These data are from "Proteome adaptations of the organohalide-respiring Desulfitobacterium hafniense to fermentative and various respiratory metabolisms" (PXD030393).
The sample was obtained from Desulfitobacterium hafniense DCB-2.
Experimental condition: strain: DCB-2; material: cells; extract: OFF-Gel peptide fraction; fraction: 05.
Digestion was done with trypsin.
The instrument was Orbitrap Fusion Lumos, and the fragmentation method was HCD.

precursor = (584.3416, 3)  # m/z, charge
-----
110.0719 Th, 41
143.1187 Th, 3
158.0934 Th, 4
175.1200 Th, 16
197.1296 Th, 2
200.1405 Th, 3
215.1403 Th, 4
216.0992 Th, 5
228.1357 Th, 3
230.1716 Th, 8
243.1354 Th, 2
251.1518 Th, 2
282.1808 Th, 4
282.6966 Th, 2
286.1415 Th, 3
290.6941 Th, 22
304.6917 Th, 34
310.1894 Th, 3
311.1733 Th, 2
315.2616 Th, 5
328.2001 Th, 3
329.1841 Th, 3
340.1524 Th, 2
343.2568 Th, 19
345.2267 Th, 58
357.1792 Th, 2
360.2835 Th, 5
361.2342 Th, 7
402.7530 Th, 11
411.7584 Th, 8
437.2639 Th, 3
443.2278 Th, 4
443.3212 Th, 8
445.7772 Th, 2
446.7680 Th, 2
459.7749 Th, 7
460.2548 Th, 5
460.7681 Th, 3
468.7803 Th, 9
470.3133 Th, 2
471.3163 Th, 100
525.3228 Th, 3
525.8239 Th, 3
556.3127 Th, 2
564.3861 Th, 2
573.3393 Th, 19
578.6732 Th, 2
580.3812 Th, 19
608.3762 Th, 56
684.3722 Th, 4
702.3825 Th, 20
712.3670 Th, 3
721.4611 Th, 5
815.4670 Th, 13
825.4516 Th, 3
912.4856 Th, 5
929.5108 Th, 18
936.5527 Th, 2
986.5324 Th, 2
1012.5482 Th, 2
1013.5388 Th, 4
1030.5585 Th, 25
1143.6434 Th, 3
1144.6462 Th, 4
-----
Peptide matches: {"[+229.1629]-LQHLTNLELDGIR": 0.99}
Precursor error: +5.1 ppm; Share of listed intensity explained: 90%; Cleavages seen: 11 of 12; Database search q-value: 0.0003; Source protein: DNA topoisomerase (ATP-hydrolyzing) (Dhaf_2677, B8FW91); Protein's organism: Desulfitobacterium hafniense
Ions assigned: 471.3163 -> b2, 345.2267 -> y3, 608.3762 -> b3, 110.0719 -> imm H, 304.6917 -> b3++, 1030.5585 -> y9, 702.3825 -> y6, 343.2568 -> b1, 573.3393 -> y5, 580.3812 -> a3, 929.5108 -> y8, 175.1200 -> y1, 815.4670 -> y7, 402.7530 -> b5-H2O++, 468.7803 -> b6++, 411.7584 -> b5++, 443.3212 -> a2, 230.1716 -> cleaved tag, 361.2342 -> b4++, 459.7749 -> b6-H2O++, 216.0992 -> internal-TN, 460.2548 -> y4, 315.2616 -> a1, 721.4611 -> b4, 912.4856 -> y8-NH3, 158.0934 -> y1-NH3, 1013.5388 -> y9-NH3, 1144.6462 -> y10 13C, 215.1403 -> internal-LT, 684.3722 -> y6-H2O, 443.2278 -> y4-NH3, 1143.6434 -> y10, 328.2001 -> y3-NH3, 329.1841 -> internal-LTN, 525.8239 -> b7++ 13C, 286.1415 -> internal-LDG, 200.1405 -> internal-NL-CO, 525.3228 -> b7++, 228.1357 -> internal-NL, 243.1354 -> internal-LE, 251.1518 -> internal-HL, 357.1792 -> internal-NLE, 197.1296 -> internal-LT-H2O, 556.3127 -> y5-NH3, 1012.5482 -> y9-H2O, 578.6732 -> parent-NH3+++, 936.5527 -> b6, 311.1733 -> internal-LTN-H2O